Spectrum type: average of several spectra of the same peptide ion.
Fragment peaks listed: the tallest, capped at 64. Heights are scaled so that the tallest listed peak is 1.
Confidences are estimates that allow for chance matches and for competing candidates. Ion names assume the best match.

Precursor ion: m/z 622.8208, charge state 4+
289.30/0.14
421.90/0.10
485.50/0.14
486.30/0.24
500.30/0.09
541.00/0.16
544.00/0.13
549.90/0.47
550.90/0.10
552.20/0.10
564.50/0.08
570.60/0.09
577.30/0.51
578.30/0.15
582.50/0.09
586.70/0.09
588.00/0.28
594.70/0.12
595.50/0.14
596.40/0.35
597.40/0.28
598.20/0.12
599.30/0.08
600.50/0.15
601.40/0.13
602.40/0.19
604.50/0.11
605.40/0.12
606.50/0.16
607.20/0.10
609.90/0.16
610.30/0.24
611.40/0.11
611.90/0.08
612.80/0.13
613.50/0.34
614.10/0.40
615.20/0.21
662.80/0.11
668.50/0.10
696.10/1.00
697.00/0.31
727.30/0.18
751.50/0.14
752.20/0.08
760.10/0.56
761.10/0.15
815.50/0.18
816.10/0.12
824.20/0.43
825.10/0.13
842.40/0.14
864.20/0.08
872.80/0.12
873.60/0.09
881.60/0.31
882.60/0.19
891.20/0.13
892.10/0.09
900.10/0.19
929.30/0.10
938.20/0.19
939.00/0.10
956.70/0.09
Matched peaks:
y5: 577.30
y12²⁺: 696.10
y13²⁺: 760.10
y14²⁺: 824.20
y15²⁺: 881.60
y16²⁺: 938.20
b5: 614.10
b6: 727.30
b7: 842.40
b7²⁺: 421.90
b15²⁺: 900.10
b16²⁺: 956.70
b9²⁺ or y14³⁺: 549.90
y5 iso1: 578.30
Possible sequences:
#1 KDEIQLDQQMNQQQALPVHPK	almost certain
Modifications: none | Formula: C106H174N32O35S | Explained intensity: 39% | Bond coverage: 7 of 20

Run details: The sample material stems from Rattus norvegicus. Fragmentation method: CID. Fragment masses are of low resolution, good to about 0.5 m/z.